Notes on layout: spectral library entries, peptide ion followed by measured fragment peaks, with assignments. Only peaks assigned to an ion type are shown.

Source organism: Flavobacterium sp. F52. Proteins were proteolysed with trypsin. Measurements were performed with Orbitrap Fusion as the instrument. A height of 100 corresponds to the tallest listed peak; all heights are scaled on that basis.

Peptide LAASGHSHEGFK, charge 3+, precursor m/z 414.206
985.44 | 23 [y9]
898.41 | 19 [y8]
841.39 | 12 [y7]
704.33 | 70 [y6]
617.31 | 26 [y5]
564.26 | 100 [y11^2]
555.26 | 18 [y11-H2O^2]
528.74 | 97 [y10^2]
519.74 | 22 [y10-H2O^2]
493.23 | 57 [y9^2]
484.22 | 22 [y9-H2O^2]
480.24 | 29 [y4]
449.71 | 23 [y8^2]
421.20 | 17 [y7^2]
412.20 | 7 [y7-H2O^2]
411.16 | 8 [internal SHEG]
351.20 | 14 [y3]
294.18 | 8 [y2]
Match confidence: 99%

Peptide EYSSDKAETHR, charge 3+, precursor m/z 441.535
856.43 | 3 [y7]
741.40 | 4 [y6]
613.30 | 48 [y5]
597.28 | 21 [y10^2]
595.29 | 3 [y5-H2O]
542.27 | 18 [y4]
524.26 | 6 [y4-H2O]
515.75 | 100 [y9^2]
506.74 | 28 [y9-H2O^2]
472.23 | 35 [y8^2]
463.23 | 8 [y8-H2O^2]
435.53 | 7 [parent-H2O^3]
428.72 | 14 [y7^2]
418.19 | 3 [internal SSDK]
413.22 | 17 [y3]
398.52 | 4 [y10^3]
371.20 | 11 [y6^2]
362.13 | 4 [b3-H2O]
344.17 | 5 [y9^3]
275.10 | 4 [b2-H2O]
265.12 | 14 [a2]
244.13 | 3 [internal DK]
Match confidence: 99%

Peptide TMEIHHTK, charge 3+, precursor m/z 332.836
764.41 | 41 [y6]
635.36 | 51 [y5]
522.28 | 60 [y4]
517.25 | 13 [internal EIHH]
511.23 | 11 [internal MEIH]
504.27 | 50 [y4-H2O]
489.25 | 24 [internal IHHT]
475.21 | 10 [b4]
448.22 | 12 [y7^2]
388.21 | 20 [internal IHH]
385.22 | 100 [y3]
382.70 | 21 [y6^2]
380.19 | 37 [internal EIH]
367.21 | 41 [y3-H2O]
261.64 | 11 [y4^2]
251.15 | 14 [internal IH]
248.16 | 15 [y2]
Match confidence: 99%